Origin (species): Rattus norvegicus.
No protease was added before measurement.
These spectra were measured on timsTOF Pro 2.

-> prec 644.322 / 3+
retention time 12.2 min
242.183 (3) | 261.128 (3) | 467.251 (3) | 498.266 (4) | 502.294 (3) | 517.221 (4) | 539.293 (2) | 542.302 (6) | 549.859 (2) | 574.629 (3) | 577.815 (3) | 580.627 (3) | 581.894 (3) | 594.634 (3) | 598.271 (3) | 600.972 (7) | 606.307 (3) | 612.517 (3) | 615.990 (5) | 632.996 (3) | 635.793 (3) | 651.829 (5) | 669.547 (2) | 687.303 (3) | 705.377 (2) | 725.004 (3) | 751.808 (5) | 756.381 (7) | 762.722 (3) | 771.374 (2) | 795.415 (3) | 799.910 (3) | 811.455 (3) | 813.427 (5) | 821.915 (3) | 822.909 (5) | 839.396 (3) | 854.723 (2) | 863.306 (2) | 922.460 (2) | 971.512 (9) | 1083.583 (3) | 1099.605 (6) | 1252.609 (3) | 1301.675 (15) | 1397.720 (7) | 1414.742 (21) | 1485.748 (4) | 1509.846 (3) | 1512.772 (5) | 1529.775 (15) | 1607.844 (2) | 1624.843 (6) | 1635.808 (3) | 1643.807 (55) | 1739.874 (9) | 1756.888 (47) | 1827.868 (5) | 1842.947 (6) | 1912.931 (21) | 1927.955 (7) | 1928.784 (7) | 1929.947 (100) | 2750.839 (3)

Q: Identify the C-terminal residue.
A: Asparagine [N].

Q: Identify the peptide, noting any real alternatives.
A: SSLNDISDKPEKDQLKN [99%]

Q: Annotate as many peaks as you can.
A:
internal LK	242.18
y4	502.29
b5	517.22
internal PEKDQ	598.27
y13-H2O++	756.38
y16++	922.46
y8	971.51
y9	1099.61
y11	1301.68
y12-NH3	1397.72
y12	1414.74
y13	1529.78
y14	1643.81
y15-NH3	1739.87
y15	1756.89

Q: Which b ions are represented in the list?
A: b5.

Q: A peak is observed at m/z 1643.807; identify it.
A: m/z 1643.807 = y14; the last 14 residues (NDISDKPEKDQLKN), charge 1+.

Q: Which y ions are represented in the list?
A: y4, y8, y9, y11, y12, y13, y14, y15 and y16.